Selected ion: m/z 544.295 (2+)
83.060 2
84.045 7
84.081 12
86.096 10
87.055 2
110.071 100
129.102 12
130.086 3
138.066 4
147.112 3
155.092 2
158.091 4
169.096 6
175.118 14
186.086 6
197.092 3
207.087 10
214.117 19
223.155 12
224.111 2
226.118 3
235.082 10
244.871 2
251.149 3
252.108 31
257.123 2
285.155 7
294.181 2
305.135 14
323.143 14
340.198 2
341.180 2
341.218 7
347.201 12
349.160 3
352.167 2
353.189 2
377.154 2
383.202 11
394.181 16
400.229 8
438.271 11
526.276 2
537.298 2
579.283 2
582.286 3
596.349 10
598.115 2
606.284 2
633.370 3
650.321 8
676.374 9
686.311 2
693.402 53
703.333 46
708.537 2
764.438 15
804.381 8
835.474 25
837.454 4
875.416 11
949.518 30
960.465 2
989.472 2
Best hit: HNAAPPVPQR as its M+1 isotope
Chance of being right: 90%
Chemical formula: C47H75N17O13
Calculated mass: 1085.5730 Da
Observed mass: 1086.575 Da (M+1 peak)
Assignments:
83.060 2 ?
84.045 7 Imm-Q-NH3
84.081 12 ?
86.096 10 ?
87.055 2 Imm-N
110.071 100 Imm-H
129.102 12 ?
130.086 3 ?
138.066 4 ?
147.112 3 ?
155.092 2 ?
158.091 4 y1-NH3
169.096 6 int AP
175.118 14 y1
186.086 6 int NA
197.092 3 ?
207.087 10 ?
214.117 19 ?
223.155 12 ?
224.111 2 a2
226.118 3 int PQ
235.082 10 b2-NH3
244.871 2 ?
251.149 3 ?
252.108 31 b2
257.123 2 int NAA
285.155 7 ?
294.181 2 int PPV
305.135 14 b3-H2O
323.143 14 b3
340.198 2 ?
341.180 2 ?
341.218 7 ?
347.201 12 y6 2+
349.160 3 ?
352.167 2 ?
353.189 2 ?
377.154 2 b4-NH3
383.202 11 y3-NH3
394.181 16 b4
400.229 8 y3
438.271 11 ?
526.276 2 ?
537.298 2 ?
579.283 2 ?
582.286 3 ?
596.349 10 y5
598.115 2 ?
606.284 2 ?
633.370 3 ?
650.321 8 ?
676.374 9 y6-NH3
686.311 2 ?
693.402 53 y6
703.333 46 ?
708.537 2 ?
764.438 15 y7
804.381 8 ?
835.474 25 y8
837.454 4 ?
875.416 11 ?
949.518 30 y9
960.465 2 ?
989.472 2 ?

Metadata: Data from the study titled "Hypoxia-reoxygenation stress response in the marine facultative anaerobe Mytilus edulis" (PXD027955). Taxonomy: Mytilus edulis. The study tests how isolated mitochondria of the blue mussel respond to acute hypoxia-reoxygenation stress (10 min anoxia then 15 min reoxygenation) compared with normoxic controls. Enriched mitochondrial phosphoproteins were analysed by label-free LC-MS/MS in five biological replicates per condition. The sample: material: digestive gland mitochondria; extract: phosphoprotein enrichment; treatment: hypoxia-reoxygenation (10 min anoxia, 15 min reoxygenation). Protein cleavage by trypsin. The peptides were measured on Q Exactive.